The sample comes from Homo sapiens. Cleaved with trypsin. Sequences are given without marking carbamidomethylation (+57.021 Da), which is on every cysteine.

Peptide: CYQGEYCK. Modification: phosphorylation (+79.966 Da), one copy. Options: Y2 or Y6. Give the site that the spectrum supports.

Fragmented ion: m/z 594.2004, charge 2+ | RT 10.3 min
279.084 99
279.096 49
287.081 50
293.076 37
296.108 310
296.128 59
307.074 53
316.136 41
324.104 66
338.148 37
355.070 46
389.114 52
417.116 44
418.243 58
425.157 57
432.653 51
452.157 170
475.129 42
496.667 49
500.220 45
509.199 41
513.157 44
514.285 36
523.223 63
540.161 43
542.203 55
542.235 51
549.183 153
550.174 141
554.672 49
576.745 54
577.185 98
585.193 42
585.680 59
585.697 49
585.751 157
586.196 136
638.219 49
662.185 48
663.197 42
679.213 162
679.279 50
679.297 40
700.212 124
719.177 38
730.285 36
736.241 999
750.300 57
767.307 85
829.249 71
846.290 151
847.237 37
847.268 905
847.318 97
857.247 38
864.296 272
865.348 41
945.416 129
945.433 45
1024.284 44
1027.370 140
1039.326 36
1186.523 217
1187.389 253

Checked against b3 at 452.157, y5 at 736.241 and y6 at 864.296: Y6 fits, no fit for Y2. The modification is located at Y6, i.e. CYQGEY(ph)CK.

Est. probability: 99%
Fragment ions: 736.241 (y5), 847.268 (y6-NH3), 296.108 (a2), 864.296 (y6), 1187.389 (p), 452.157 (b3), 679.213 (y4), 846.290 (y6-H2O), 550.174 (y3), 1027.370 (y7), 324.104 (b2), 585.680 (p-NH3²⁺), 432.653 (y6²⁺), 585.697 (p-H2O²⁺ 13C), 638.219 (b5), 662.185 (y4-NH3), 585.193 (p-H2O²⁺)